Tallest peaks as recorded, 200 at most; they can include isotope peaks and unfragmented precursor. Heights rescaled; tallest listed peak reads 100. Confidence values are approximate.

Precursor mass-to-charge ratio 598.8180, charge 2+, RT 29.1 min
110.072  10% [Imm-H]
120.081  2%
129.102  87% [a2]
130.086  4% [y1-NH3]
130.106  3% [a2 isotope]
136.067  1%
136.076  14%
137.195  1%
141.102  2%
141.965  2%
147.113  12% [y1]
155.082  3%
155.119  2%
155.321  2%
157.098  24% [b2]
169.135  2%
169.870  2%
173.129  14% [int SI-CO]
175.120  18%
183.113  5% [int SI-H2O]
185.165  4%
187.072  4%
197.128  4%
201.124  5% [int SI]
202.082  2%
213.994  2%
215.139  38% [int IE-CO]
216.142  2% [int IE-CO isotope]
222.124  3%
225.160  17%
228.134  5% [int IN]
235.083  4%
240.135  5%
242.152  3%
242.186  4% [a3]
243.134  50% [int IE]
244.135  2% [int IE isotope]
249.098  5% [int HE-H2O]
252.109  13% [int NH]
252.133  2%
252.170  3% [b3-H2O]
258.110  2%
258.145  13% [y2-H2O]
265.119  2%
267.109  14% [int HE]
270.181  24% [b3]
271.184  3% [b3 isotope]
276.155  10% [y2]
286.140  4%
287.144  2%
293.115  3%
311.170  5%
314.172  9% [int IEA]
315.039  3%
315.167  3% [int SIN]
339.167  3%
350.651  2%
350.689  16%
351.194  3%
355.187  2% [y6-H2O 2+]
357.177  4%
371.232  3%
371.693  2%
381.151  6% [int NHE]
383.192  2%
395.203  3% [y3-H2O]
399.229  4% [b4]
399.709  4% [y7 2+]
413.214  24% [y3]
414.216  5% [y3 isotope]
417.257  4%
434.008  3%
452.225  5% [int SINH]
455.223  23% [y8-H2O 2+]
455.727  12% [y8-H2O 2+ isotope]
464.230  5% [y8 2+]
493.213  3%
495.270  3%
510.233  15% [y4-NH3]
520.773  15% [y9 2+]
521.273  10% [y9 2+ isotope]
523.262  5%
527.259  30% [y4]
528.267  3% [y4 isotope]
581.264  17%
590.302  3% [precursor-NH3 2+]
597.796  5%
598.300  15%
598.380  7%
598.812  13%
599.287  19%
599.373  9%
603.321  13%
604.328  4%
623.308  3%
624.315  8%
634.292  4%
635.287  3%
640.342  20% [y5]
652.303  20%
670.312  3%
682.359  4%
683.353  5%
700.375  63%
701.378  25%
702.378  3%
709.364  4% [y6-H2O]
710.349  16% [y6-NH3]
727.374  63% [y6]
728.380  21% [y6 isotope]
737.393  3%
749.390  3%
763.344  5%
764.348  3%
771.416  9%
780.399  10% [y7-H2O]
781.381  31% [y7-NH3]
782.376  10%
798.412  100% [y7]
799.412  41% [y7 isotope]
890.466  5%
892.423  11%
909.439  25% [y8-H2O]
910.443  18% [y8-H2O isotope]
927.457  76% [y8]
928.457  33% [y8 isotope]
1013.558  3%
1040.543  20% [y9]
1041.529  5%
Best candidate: GVIEASINHEK
Match probability: 0.99
PTMs: none | Calculated mass: 1195.6197 Da | Neutral mass: 1195.621 Da
Likely co-fragmented peptide: LKEIYENMAPGENKR, 3+, precursor 597.98. Ions: y1 175.12, b3 371.23, y3 417.26, y5 603.32, y6 700.38, y7 771.42, b7 890.47

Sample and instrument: In terms of species, the sample is from Homo sapiens. Dissociation method: HCD.